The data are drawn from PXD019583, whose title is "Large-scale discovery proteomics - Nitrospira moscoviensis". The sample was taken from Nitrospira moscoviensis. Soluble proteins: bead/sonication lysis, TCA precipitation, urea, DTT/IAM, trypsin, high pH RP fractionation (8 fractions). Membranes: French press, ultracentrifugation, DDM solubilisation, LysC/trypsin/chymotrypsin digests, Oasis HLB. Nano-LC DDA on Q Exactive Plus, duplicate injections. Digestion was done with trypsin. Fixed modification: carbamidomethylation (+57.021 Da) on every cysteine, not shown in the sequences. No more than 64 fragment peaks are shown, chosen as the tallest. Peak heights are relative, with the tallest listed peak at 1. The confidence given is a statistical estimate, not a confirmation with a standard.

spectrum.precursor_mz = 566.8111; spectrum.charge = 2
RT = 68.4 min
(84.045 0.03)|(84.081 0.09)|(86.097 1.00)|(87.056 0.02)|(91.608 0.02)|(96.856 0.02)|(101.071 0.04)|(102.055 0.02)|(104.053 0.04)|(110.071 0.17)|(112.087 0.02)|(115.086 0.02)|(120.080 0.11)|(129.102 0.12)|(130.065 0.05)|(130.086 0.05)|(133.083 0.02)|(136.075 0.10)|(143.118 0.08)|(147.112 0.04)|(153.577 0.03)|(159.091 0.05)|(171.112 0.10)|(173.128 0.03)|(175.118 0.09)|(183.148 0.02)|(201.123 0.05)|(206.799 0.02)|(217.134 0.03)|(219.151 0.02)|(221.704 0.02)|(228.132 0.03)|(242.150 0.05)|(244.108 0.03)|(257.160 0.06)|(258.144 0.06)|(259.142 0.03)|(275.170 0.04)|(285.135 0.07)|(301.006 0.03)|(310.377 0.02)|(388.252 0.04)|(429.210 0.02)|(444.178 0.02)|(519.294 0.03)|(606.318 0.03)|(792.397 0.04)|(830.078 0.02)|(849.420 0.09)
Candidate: IGIGWSMIQK
Assignment confidence: 0.99
PTMs: none
Formula: C52H85N13O13S
Bond coverage: 8 of 9
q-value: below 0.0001
Protein: Probable DNA ligase (lig, A0A0K2GHU0)
Location: 54-63
Taxon: Nitrospira moscoviensis
Precursor neutral mass: 1131.608 Da
Residues the ladder does not order: I1-G2
Peak annotations: 84.045 [Q-NH3 immonium]; 84.081 [K-NH3 immonium]; 86.097 [L/I immonium]; 101.071 [Q immonium]; 104.053 [M immonium]; 129.102 [y1-H2O]; 130.086 [y1-NH3]; 143.118 [a2]; 147.112 [y1]; 159.091 [W immonium]; 171.112 [b2]; 228.132 [internal GIG]; 242.150 [internal IQ]; 244.108 [internal GW]; 257.160 [y2-H2O]; 258.144 [y2-NH3]; 275.170 [y2]; 388.252 [y3]; 519.294 [y4]; 606.318 [y5]; 792.397 [y6]; 849.420 [y7]